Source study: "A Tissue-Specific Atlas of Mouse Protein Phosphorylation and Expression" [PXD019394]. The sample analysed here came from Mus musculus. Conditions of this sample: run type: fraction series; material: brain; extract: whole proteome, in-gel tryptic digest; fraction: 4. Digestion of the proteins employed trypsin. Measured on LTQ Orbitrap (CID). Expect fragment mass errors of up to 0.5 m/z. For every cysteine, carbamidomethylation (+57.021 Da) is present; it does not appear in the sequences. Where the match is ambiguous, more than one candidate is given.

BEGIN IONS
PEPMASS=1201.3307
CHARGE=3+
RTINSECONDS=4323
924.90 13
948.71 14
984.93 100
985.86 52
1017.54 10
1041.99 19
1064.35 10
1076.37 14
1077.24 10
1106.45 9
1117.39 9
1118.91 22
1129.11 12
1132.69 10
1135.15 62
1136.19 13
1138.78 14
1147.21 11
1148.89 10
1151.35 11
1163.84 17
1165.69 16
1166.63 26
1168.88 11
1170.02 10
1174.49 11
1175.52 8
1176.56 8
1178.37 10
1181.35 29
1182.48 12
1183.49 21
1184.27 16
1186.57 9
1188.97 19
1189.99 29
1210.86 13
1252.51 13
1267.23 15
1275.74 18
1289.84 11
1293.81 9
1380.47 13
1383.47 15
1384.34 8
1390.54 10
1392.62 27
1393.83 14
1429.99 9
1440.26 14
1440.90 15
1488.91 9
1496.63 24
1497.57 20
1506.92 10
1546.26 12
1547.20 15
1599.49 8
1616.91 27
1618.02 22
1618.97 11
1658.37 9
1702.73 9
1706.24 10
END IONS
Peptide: QAPDVVLDTLEPLKN[+0.9840]PPGPISSEPASPLHTIVIR - 0.35; or another sequence or form - 0.65
Fragment ions:
  948.71 y(8)
  984.93 y(19)^2+
  1041.99 y(20)^2+
  1106.45 y(21)^2+ or y(10)
  1135.15 y(32)^3+
  1440.26 y(27)^2+
  1506.92 y(14)
  1546.26 y(29)^2+